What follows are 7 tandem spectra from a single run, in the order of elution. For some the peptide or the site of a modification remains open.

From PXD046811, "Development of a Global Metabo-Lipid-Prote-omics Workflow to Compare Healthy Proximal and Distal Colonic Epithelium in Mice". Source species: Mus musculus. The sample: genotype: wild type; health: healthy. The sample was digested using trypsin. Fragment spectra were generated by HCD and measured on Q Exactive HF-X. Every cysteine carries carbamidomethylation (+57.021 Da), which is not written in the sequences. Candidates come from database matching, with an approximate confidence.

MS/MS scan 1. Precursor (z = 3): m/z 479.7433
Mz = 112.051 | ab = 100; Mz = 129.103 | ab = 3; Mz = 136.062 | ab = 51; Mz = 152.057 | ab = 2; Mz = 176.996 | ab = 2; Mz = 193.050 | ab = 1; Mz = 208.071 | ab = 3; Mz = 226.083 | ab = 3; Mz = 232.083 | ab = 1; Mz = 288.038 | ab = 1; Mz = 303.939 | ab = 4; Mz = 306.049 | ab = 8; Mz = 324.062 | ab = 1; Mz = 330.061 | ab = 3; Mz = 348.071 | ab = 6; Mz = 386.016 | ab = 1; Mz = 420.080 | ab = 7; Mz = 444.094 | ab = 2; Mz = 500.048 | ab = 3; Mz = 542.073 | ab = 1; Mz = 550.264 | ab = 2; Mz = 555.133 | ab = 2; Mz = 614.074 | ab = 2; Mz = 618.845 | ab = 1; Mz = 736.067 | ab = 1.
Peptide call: unassigned

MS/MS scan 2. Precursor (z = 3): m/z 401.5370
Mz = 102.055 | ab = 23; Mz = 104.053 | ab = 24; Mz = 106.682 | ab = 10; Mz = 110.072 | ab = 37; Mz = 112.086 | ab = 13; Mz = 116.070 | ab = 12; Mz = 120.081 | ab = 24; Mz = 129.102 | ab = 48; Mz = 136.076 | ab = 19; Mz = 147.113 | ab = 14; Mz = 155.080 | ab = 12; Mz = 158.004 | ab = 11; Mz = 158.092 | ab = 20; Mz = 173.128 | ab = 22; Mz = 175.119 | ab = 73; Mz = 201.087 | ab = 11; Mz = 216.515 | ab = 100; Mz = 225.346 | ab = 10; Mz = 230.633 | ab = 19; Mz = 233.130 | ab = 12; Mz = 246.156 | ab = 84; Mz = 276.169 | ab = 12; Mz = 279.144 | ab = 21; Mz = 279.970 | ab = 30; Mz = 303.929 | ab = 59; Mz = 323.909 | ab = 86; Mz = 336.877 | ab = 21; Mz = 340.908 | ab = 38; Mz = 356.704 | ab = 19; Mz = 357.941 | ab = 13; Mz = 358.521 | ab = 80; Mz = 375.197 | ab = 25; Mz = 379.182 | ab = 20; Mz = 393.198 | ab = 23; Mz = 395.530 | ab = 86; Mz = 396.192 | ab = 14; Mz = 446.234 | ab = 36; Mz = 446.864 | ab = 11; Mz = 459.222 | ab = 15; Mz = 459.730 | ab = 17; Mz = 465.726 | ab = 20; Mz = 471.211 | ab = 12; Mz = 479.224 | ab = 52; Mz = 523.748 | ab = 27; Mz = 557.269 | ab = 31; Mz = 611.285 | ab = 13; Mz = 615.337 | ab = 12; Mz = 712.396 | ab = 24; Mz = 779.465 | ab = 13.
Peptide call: unknown

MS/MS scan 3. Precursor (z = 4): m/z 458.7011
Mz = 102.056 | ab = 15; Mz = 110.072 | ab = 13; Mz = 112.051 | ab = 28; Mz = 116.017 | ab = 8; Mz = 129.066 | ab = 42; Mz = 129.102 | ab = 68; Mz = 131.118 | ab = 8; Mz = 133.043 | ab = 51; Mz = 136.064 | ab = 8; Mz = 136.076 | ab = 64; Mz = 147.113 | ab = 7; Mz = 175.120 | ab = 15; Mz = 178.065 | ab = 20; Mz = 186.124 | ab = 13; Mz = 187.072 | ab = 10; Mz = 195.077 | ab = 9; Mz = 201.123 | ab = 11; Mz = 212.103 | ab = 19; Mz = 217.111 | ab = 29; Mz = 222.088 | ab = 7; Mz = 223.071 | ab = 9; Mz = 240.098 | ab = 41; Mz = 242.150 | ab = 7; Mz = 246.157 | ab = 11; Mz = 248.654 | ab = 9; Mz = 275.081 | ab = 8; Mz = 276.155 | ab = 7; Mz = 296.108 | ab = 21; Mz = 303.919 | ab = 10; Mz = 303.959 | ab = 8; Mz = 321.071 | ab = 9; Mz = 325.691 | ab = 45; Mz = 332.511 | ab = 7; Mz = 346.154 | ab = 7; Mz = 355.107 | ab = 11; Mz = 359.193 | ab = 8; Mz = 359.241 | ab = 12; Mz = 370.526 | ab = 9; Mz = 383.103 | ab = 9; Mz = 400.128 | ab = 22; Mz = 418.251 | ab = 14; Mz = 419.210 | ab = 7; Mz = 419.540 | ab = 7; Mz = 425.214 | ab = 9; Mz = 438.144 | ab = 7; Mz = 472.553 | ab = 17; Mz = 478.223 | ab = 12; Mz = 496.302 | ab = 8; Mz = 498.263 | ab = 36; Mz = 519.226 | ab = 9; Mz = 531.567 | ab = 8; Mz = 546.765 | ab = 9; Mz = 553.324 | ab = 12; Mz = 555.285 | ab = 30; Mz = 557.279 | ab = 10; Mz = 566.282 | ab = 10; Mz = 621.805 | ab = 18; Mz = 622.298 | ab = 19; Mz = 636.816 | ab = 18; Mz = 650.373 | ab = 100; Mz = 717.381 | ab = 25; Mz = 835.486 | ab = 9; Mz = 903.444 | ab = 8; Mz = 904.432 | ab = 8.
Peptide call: unassigned

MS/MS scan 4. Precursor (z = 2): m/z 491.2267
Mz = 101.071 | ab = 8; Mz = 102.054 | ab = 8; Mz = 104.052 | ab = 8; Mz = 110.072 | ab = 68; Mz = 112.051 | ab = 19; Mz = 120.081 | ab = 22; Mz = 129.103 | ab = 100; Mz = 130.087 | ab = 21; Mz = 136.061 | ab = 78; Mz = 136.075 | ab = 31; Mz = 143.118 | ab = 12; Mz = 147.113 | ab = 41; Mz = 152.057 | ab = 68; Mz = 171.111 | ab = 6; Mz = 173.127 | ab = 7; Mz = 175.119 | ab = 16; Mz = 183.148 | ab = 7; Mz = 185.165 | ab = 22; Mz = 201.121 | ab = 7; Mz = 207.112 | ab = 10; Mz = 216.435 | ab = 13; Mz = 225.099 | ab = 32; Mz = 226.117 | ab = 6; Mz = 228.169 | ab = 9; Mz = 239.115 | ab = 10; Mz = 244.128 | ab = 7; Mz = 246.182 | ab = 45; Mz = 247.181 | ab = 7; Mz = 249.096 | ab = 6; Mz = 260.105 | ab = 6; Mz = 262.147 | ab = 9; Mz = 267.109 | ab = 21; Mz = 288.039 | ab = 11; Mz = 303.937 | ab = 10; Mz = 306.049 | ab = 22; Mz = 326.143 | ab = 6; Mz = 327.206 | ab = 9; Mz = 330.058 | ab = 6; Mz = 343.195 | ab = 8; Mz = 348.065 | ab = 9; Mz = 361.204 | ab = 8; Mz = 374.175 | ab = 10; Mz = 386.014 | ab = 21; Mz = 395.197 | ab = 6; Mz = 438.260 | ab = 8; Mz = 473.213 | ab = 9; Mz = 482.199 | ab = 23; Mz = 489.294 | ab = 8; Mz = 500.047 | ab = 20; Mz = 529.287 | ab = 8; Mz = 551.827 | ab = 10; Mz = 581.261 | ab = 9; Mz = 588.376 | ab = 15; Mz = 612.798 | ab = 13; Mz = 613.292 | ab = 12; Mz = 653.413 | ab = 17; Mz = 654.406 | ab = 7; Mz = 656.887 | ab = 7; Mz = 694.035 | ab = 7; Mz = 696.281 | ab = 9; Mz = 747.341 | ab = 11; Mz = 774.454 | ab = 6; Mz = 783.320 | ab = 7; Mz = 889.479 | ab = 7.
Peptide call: not identified

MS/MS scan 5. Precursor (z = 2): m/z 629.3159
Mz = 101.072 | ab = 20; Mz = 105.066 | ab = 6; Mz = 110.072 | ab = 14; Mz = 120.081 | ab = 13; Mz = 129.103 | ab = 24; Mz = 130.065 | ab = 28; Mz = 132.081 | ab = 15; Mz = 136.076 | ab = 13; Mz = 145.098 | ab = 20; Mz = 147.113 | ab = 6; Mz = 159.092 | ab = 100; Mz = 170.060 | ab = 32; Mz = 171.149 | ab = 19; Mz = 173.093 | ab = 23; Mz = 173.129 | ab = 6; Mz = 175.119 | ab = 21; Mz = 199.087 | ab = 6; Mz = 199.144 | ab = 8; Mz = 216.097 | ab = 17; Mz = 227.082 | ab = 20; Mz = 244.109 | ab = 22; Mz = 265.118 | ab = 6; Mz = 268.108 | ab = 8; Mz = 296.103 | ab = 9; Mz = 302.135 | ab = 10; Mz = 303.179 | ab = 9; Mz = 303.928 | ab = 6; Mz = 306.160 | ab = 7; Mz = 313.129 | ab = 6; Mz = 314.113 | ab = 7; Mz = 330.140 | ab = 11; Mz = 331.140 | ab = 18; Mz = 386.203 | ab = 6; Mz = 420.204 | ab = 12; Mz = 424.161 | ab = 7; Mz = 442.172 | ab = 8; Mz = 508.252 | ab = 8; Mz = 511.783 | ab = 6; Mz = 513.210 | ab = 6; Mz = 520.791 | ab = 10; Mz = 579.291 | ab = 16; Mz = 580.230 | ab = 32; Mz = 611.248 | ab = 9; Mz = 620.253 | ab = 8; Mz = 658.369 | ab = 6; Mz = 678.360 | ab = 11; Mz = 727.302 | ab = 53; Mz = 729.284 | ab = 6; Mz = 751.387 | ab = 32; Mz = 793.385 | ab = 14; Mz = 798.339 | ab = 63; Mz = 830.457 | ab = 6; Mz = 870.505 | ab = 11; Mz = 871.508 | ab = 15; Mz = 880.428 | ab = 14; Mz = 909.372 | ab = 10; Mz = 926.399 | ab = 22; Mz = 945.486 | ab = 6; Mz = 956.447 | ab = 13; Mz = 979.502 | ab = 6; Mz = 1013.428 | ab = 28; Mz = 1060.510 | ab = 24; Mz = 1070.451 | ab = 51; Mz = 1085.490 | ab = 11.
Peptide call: no peptide assigned
A peptide near this m/z would explain some peaks: WGSQAFCNMR (2+, m/z 628.77): y1 175.119, b2 244.109, y2 306.160, b3 331.140, y3 420.204, y4 580.230, y5 727.302, y6 798.339, y7 926.399, y8 1013.428, y9 1070.451

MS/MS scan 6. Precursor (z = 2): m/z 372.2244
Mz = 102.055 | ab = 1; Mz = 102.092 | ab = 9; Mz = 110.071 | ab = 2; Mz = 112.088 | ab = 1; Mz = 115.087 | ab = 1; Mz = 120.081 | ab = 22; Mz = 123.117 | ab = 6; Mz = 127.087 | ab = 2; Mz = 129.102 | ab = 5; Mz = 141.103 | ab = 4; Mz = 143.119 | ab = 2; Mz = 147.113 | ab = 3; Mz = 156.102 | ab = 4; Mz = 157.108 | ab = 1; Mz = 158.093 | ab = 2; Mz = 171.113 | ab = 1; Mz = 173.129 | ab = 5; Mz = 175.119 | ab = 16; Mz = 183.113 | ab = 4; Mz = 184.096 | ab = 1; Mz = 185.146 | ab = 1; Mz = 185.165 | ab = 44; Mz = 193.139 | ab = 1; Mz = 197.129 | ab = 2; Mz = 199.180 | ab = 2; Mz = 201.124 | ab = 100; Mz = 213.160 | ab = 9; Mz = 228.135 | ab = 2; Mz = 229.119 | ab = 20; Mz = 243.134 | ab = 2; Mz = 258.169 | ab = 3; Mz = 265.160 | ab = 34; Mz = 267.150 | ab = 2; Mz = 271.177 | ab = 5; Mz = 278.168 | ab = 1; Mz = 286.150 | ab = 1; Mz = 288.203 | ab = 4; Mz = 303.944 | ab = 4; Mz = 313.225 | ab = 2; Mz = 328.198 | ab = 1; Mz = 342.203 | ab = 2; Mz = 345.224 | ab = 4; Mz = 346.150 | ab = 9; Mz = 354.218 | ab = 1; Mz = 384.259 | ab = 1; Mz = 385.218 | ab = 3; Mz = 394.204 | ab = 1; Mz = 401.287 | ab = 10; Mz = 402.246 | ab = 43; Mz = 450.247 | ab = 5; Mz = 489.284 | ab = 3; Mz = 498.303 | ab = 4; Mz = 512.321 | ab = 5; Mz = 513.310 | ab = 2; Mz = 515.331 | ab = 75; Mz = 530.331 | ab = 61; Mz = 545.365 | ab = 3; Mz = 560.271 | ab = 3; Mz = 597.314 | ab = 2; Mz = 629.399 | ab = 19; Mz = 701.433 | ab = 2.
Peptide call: DILGGIR
Reliability: weak, 40%
Lower-ranked matches: DILGGLR [weak, 40%]; none of these [very weak, 20%]
Labelled peaks, taking the likeliest candidate:
Mz = 102.055 | ab = 1 | annotation = n/a; Mz = 102.092 | ab = 9 | annotation = n/a; Mz = 110.071 | ab = 2 | annotation = n/a; Mz = 112.088 | ab = 1 | annotation = immonium R-17; Mz = 115.087 | ab = 1 | annotation = n/a; Mz = 120.081 | ab = 22 | annotation = n/a; Mz = 123.117 | ab = 6 | annotation = n/a; Mz = 127.087 | ab = 2 | annotation = n/a; Mz = 129.102 | ab = 5 | annotation = n/a; Mz = 141.103 | ab = 4 | annotation = n/a; Mz = 143.119 | ab = 2 | annotation = internal LG-28; Mz = 147.113 | ab = 3 | annotation = n/a; Mz = 156.102 | ab = 4 | annotation = n/a; Mz = 157.108 | ab = 1 | annotation = y1-18; Mz = 158.093 | ab = 2 | annotation = y1-17; Mz = 171.113 | ab = 1 | annotation = internal LG; Mz = 173.129 | ab = 5 | annotation = n/a; Mz = 175.119 | ab = 16 | annotation = y1; Mz = 183.113 | ab = 4 | annotation = n/a; Mz = 184.096 | ab = 1 | annotation = n/a; Mz = 185.146 | ab = 1 | annotation = n/a; Mz = 185.165 | ab = 44 | annotation = n/a; Mz = 193.139 | ab = 1 | annotation = n/a; Mz = 197.129 | ab = 2 | annotation = n/a; Mz = 199.180 | ab = 2 | annotation = n/a; Mz = 201.124 | ab = 100 | annotation = a2; Mz = 213.160 | ab = 9 | annotation = n/a; Mz = 228.135 | ab = 2 | annotation = internal LGG; Mz = 229.119 | ab = 20 | annotation = b2; Mz = 243.134 | ab = 2 | annotation = n/a; Mz = 258.169 | ab = 3 | annotation = y5^2; Mz = 265.160 | ab = 34 | annotation = n/a; Mz = 267.150 | ab = 2 | annotation = n/a; Mz = 271.177 | ab = 5 | annotation = y2-17; Mz = 278.168 | ab = 1 | annotation = n/a; Mz = 286.150 | ab = 1 | annotation = n/a; Mz = 288.203 | ab = 4 | annotation = y2; Mz = 303.944 | ab = 4 | annotation = n/a; Mz = 313.225 | ab = 2 | annotation = n/a; Mz = 328.198 | ab = 1 | annotation = y3-17; Mz = 342.203 | ab = 2 | annotation = b3; Mz = 345.224 | ab = 4 | annotation = y3; Mz = 346.150 | ab = 9 | annotation = n/a; Mz = 354.218 | ab = 1 | annotation = n/a; Mz = 384.259 | ab = 1 | annotation = n/a; Mz = 385.218 | ab = 3 | annotation = y4-17; Mz = 394.204 | ab = 1 | annotation = n/a; Mz = 401.287 | ab = 10 | annotation = n/a; Mz = 402.246 | ab = 43 | annotation = y4; Mz = 450.247 | ab = 5 | annotation = n/a; Mz = 489.284 | ab = 3 | annotation = n/a; Mz = 498.303 | ab = 4 | annotation = y5-17; Mz = 512.321 | ab = 5 | annotation = n/a; Mz = 513.310 | ab = 2 | annotation = n/a; Mz = 515.331 | ab = 75 | annotation = y5; Mz = 530.331 | ab = 61 | annotation = n/a; Mz = 545.365 | ab = 3 | annotation = n/a; Mz = 560.271 | ab = 3 | annotation = n/a; Mz = 597.314 | ab = 2 | annotation = n/a; Mz = 629.399 | ab = 19 | annotation = n/a; Mz = 701.433 | ab = 2 | annotation = n/a.

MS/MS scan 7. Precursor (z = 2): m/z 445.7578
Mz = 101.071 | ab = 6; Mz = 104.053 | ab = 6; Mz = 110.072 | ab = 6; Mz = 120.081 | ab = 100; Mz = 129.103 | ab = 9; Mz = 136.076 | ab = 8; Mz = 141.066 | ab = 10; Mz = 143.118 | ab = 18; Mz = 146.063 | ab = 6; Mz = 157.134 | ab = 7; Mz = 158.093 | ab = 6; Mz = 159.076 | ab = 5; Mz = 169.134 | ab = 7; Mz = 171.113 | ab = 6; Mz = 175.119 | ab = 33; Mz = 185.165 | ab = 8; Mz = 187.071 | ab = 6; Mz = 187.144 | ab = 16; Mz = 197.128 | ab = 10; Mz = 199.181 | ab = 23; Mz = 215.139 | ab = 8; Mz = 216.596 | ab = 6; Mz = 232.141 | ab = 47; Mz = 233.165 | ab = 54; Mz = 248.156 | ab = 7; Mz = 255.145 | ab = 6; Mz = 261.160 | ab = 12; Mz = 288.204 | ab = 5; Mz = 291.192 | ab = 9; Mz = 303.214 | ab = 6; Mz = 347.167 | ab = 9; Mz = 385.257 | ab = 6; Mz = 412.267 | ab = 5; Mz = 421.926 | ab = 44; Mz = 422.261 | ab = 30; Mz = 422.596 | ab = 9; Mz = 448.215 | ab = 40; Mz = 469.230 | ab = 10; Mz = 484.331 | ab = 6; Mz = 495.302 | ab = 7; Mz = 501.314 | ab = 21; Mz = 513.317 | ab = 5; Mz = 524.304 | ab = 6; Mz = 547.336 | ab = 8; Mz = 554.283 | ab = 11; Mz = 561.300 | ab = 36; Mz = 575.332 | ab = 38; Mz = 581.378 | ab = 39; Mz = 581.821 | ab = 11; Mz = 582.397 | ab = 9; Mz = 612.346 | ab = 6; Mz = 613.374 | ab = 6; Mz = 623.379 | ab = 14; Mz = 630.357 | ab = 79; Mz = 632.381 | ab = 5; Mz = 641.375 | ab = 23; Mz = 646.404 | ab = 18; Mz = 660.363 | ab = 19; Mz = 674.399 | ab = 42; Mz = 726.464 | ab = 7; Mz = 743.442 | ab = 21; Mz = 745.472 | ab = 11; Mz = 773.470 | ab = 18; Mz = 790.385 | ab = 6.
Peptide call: FLAEAAIR
Reliability: weak, 45%
Lower-ranked matches: FLQDVLR [very weak, 15%]; none of these [weak, 40%]
Labelled peaks, taking the likeliest candidate:
Mz = 101.071 | ab = 6 | annotation = n/a; Mz = 104.053 | ab = 6 | annotation = n/a; Mz = 110.072 | ab = 6 | annotation = n/a; Mz = 120.081 | ab = 100 | annotation = immonium F; Mz = 129.103 | ab = 9 | annotation = n/a; Mz = 136.076 | ab = 8 | annotation = n/a; Mz = 141.066 | ab = 10 | annotation = n/a; Mz = 143.118 | ab = 18 | annotation = n/a; Mz = 146.063 | ab = 6 | annotation = n/a; Mz = 157.134 | ab = 7 | annotation = n/a; Mz = 158.093 | ab = 6 | annotation = y1-17; Mz = 159.076 | ab = 5 | annotation = n/a; Mz = 169.134 | ab = 7 | annotation = n/a; Mz = 171.113 | ab = 6 | annotation = n/a; Mz = 175.119 | ab = 33 | annotation = y1; Mz = 185.165 | ab = 8 | annotation = n/a; Mz = 187.071 | ab = 6 | annotation = n/a; Mz = 187.144 | ab = 16 | annotation = n/a; Mz = 197.128 | ab = 10 | annotation = n/a; Mz = 199.181 | ab = 23 | annotation = n/a; Mz = 215.139 | ab = 8 | annotation = n/a; Mz = 216.596 | ab = 6 | annotation = n/a; Mz = 232.141 | ab = 47 | annotation = n/a; Mz = 233.165 | ab = 54 | annotation = a2; Mz = 248.156 | ab = 7 | annotation = n/a; Mz = 255.145 | ab = 6 | annotation = n/a; Mz = 261.160 | ab = 12 | annotation = b2; Mz = 288.204 | ab = 5 | annotation = y2; Mz = 291.192 | ab = 9 | annotation = n/a; Mz = 303.214 | ab = 6 | annotation = n/a; Mz = 347.167 | ab = 9 | annotation = n/a; Mz = 385.257 | ab = 6 | annotation = n/a; Mz = 412.267 | ab = 5 | annotation = y4-18; Mz = 421.926 | ab = 44 | annotation = n/a; Mz = 422.261 | ab = 30 | annotation = n/a; Mz = 422.596 | ab = 9 | annotation = n/a; Mz = 448.215 | ab = 40 | annotation = n/a; Mz = 469.230 | ab = 10 | annotation = n/a; Mz = 484.331 | ab = 6 | annotation = n/a; Mz = 495.302 | ab = 7 | annotation = n/a; Mz = 501.314 | ab = 21 | annotation = n/a; Mz = 513.317 | ab = 5 | annotation = n/a; Mz = 524.304 | ab = 6 | annotation = n/a; Mz = 547.336 | ab = 8 | annotation = n/a; Mz = 554.283 | ab = 11 | annotation = n/a; Mz = 561.300 | ab = 36 | annotation = n/a; Mz = 575.332 | ab = 38 | annotation = n/a; Mz = 581.378 | ab = 39 | annotation = n/a; Mz = 581.821 | ab = 11 | annotation = n/a; Mz = 582.397 | ab = 9 | annotation = n/a; Mz = 612.346 | ab = 6 | annotation = y6-18; Mz = 613.374 | ab = 6 | annotation = n/a; Mz = 623.379 | ab = 14 | annotation = n/a; Mz = 630.357 | ab = 79 | annotation = y6; Mz = 632.381 | ab = 5 | annotation = n/a; Mz = 641.375 | ab = 23 | annotation = n/a; Mz = 646.404 | ab = 18 | annotation = n/a; Mz = 660.363 | ab = 19 | annotation = n/a; Mz = 674.399 | ab = 42 | annotation = n/a; Mz = 726.464 | ab = 7 | annotation = n/a; Mz = 743.442 | ab = 21 | annotation = y7; Mz = 745.472 | ab = 11 | annotation = n/a; Mz = 773.470 | ab = 18 | annotation = n/a; Mz = 790.385 | ab = 6 | annotation = n/a.
Likely interfering peptide: TRVFAVVITDGR (3+, m/z 445.26): y2 232.141, y3 347.167, y4 448.215, y5 561.300, b5 575.332, b6 674.399, b7 773.470